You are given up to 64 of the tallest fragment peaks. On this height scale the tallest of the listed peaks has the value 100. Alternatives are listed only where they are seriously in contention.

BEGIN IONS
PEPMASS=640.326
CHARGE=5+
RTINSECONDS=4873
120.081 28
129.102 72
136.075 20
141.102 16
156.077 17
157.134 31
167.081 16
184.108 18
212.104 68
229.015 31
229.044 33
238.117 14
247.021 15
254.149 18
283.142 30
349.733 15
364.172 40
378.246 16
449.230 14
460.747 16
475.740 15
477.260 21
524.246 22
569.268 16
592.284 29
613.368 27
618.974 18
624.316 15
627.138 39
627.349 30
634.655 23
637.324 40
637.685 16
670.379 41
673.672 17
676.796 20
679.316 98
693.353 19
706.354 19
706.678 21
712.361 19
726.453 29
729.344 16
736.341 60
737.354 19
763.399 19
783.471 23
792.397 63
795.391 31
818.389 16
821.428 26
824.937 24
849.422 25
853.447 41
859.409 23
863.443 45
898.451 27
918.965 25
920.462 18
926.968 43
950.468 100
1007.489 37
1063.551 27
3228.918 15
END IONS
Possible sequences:
  KKVADALTNAVAH[+57.0215]VDDM[+15.9949]PNALSALSDLHAH (speculative, 15%)
  KKVADALTNAVAHVD[+57.0215]DM[+15.9949]PNALSALSDLHAH (speculative, 5%)
  KKVADALTNAVAHVDD[+57.0215]M[+15.9949]PNALSALSDLHAH (speculative, 5%)
  KK[+57.0215]VADALTNAVAHVDDM[+15.9949]PNALSALSDLHAH (speculative, 5%)
  other (fair, 70%)
Too few site-determining ions to place the modification firmly.
Peak assignments (first sequence):
m/z 156.08: y1
m/z 364.17: y3
m/z 477.26: y4
m/z 592.28: y5
m/z 679.32: y6
m/z 792.40: y7
m/z 863.44: y8
m/z 950.47: y9
m/z 475.74: y9(2+)
m/z 1063.55: y10
m/z 449.23: y13(3+)
m/z 729.34: y20(3+)
m/z 129.10: b2(2+)
m/z 613.37: b6
m/z 726.45: b7
m/z 853.45: b16(2+)
m/z 926.97: b17(2+)
m/z 712.36: b20(3+)
m/z 283.14: PNA internal

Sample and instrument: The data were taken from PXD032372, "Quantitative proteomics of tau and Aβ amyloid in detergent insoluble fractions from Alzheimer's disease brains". Organism of origin: Homo sapiens. Recorded for this sample: material: frontal cortex; clinical group: Alzheimer's disease. Cleavage enzyme: Lys-N. Spectra from Orbitrap Eclipse, fragmentation method HCD.